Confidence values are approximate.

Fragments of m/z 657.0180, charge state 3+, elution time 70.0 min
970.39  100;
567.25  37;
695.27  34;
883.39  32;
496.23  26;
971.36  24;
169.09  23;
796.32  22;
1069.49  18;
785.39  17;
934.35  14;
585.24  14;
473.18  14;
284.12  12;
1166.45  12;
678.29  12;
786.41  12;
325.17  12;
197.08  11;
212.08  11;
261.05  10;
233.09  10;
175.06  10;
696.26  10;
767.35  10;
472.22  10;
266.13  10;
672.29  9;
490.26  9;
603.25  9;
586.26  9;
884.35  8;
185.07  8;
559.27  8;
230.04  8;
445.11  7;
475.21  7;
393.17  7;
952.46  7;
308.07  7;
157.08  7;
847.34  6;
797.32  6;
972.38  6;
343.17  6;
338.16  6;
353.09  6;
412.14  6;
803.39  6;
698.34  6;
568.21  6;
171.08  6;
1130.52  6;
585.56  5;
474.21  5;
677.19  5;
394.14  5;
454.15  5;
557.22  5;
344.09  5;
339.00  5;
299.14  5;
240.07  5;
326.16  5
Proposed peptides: {"QTIFLLSPVSSTQAGTYR": "99%"}
Calculated monoisotopic mass: 1968.0316 Da; Error: +0.3 ppm; Cleavages seen: 14 of 17; Measured neutral mass: 1968.032 Da; Stretches of unproven order: Q1-T2, L6-S7, G15-T16
Identified fragments:
- 175.06: y1
- 338.16: y2
- 496.23: y4
- 567.25: y5
- 284.12: y5 2+
- 695.27: y6
- 796.32: y7
- 883.39: y8
- 970.39: y9
- 1069.49: y10
- 1166.45: y11
- 230.04: b2
- 343.17: b3
- 490.26: b4
- 603.25: b5
- 803.39: b7
- 157.08: y1-H2O
- 677.19: y6-H2O
- 678.29: y6-NH3
- 952.46: y9-H2O
- 212.08: b2-H2O
- 325.17: b3-H2O
- 472.22: b4-H2O
- 473.18: b4-NH3
- 585.24: b5-H2O
- 698.34: b6-H2O
- 785.39: b7-H2O
- 474.21: b4-NH3 isotope
- 568.21: y5 isotope
- 696.26: y6 isotope
- 797.32: y7 isotope
- 884.35: y8 isotope
- 971.36: y9 isotope

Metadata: Digest: trypsin. These are HCD spectra. The fragment scans are low resolution (about ±0.5 m/z).